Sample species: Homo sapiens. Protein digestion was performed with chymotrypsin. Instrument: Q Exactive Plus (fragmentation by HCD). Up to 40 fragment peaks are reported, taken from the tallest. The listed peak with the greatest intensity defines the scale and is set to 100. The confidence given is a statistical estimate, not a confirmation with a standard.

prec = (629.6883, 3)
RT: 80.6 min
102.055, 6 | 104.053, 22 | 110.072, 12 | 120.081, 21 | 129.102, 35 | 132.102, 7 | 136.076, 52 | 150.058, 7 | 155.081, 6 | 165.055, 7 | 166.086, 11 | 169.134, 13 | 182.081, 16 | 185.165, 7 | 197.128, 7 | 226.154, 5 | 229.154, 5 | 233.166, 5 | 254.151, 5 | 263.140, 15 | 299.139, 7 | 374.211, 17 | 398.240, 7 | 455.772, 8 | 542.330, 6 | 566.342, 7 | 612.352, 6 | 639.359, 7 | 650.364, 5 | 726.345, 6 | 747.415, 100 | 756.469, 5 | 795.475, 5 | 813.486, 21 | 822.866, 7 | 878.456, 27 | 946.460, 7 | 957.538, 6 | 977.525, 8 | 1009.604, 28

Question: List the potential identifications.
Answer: KLATQLTGPVMPVRNVY (prob. 0.99)

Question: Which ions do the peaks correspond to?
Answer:
104.053 immonium M
136.076 immonium Y
155.081 int(GP)
169.134 int(PV-CO)
182.081 y1
197.128 int(PV)
254.151 int(GPV)
263.140 y2-H2O
374.211 y6(2+)
398.240 b8-H2O(2+)
455.772 b9(2+)
542.330 b5
566.342 int(PVRNV)
650.364 y5
747.415 y6
756.469 b7
795.475 b8-H2O
813.486 b8
878.456 y7
977.525 y8
1009.604 b10

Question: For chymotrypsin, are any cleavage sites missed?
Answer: Cleavage was missed after L2 and L6, for a total of 2.

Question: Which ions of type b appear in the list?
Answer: b5, b7, b8, b9 and b10.

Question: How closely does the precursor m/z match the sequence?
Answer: The expected m/z is 629.6889, making the error -0.9 ppm.